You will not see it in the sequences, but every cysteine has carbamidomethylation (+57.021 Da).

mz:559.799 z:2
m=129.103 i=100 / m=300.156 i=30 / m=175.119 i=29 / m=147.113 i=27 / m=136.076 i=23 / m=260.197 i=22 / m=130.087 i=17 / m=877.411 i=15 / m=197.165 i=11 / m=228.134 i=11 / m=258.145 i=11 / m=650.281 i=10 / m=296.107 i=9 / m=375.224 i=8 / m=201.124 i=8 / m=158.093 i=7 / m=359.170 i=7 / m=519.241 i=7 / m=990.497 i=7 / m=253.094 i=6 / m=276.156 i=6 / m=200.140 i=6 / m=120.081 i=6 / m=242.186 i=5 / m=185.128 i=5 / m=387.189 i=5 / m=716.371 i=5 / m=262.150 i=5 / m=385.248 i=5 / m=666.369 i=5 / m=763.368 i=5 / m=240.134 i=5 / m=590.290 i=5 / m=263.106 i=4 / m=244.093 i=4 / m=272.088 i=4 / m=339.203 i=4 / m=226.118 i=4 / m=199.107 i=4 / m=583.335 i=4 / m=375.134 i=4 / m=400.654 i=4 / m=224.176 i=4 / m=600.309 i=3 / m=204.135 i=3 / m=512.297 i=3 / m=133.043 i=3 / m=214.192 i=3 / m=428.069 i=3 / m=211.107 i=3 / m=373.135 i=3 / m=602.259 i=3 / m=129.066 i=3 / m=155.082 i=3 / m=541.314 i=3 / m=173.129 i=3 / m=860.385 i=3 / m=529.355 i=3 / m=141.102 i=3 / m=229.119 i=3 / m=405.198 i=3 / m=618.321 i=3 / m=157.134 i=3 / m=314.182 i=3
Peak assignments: y1 at 147.113, y2 at 276.156, y3 at 405.198, y4 at 519.241, y5 at 650.281, y6 at 763.368, y7 at 877.411, y8 at 990.497, b2 at 242.186, y1-H2O at 129.103, y1-NH3 at 130.087, y2-H2O at 258.145, y3-H2O at 387.189, y7-NH3 at 860.385, b2-H2O at 224.176, b3-NH3 at 339.203, b5-NH3 at 583.335, a2 at 214.192, NEE internal at 373.135, MNE internal at 375.134
Candidate peptides: {"KINIMNEEK": "very high, 99%"}
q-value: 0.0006
Protein: Ribosomal biogenesis factor (RBIS, Q8N0T1)
Measured neutral mass: 1117.583 Da

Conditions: Biological source: Homo sapiens. Sample conditions: strain: Panc-1; material: pancreatic ductal adenocarcinoma cells; treatment: pull-down with bait Flag-PAI-1; extract: anti-Flag immunoprecipitate. Peptides were generated by digestion with trypsin. The spectra come from Q Exactive Plus, and fragmentation was by HCD.